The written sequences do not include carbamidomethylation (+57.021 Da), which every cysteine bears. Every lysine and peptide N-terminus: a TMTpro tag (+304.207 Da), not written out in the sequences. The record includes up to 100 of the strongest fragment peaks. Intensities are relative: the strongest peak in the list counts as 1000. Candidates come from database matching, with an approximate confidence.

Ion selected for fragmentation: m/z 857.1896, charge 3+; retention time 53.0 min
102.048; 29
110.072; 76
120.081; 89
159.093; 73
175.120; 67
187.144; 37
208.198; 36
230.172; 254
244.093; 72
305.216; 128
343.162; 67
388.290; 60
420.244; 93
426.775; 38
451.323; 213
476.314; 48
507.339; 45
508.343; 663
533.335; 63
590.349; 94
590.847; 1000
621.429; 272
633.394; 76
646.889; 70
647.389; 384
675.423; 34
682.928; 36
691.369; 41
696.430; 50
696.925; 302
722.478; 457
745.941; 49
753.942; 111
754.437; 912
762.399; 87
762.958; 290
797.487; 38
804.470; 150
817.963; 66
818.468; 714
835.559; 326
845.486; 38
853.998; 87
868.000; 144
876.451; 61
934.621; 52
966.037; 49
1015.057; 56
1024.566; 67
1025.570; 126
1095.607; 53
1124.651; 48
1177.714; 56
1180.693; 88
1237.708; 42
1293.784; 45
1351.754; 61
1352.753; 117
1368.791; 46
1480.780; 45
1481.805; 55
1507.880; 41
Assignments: y1 at 451.323, y2 at 508.343, y3 at 621.429, y4 at 722.478, y5 at 835.559, y6 at 934.621, y8 at 1177.714, b1 at 420.244, b2(2+) at 426.775, b3(2+) at 476.314, b4(2+) at 533.335, b5 at 1180.693, b5(2+) at 590.847, b6 at 1293.784, b6(2+) at 647.389, b7(2+) at 696.925, b8 at 1507.880, b8(2+) at 754.437, b9(2+) at 818.468, b10(2+) at 868.000, internal DQ at 244.093, internal NDI at 343.162, intact tag at 305.216
Hits:
1. DKVNDIVDQVITIGK [very high]
PTMs: only the fixed ones; Molecular formula: C96[13C]21H200N22[15N]6O34; Calculated mass: 2568.5308 Da; Precursor mass error: +6.3 ppm; Intensity explained: 68%; Bond coverage: 14 of 14; Observed mass: 2568.547 Da; Order taken from the database: none

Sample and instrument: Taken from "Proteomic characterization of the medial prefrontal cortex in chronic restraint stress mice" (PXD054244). The sample analysed here came from Mus musculus. The sample: material: medial prefrontal cortex. Proteolysis: trypsin. MS used: Orbitrap Fusion Lumos.